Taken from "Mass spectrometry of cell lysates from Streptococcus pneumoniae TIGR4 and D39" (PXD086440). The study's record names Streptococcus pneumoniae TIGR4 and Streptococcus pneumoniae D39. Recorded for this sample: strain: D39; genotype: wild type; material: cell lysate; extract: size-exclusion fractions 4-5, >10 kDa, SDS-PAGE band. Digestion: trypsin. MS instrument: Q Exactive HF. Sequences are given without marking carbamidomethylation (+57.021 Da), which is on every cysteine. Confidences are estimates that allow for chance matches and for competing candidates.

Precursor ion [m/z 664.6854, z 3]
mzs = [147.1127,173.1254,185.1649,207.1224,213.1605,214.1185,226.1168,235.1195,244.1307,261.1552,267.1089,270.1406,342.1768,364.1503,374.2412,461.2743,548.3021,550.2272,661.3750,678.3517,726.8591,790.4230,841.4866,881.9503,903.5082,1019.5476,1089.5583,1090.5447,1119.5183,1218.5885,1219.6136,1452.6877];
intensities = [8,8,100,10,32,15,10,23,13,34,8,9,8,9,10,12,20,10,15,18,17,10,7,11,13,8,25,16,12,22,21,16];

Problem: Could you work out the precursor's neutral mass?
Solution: That works out to 1991.034 Da: (m/z − 1.00728) × 3.

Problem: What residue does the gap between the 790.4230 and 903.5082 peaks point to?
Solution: The gap is 113.0852, which matches leucine or isoleucine (L/I), residue mass 113.0841.

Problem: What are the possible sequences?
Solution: IVVNNPHEADIELSSLNK (prob. 99%)

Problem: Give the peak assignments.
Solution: 147.1127 [y1]; 185.1649 [a2]; 207.1224 [int PH-CO]; 213.1605 [b2]; 214.1185 [int VN]; 235.1195 [int PH]; 244.1307 [y2-NH3]; 261.1552 [y2]; 267.1089 [int HE]; 374.2412 [y3]; 461.2743 [y4]; 548.3021 [y5]; 550.2272 [int PHEAD]; 661.3750 [y6]; 678.3517 [y12^2]; 726.8591 [y13^2]; 790.4230 [y7]; 881.9503 [y16-NH3^2]; 903.5082 [y8]; 1089.5583 [y10]

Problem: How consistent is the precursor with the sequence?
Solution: Theoretical m/z 664.6847; mass error +1.0 ppm.

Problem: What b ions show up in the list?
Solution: b2.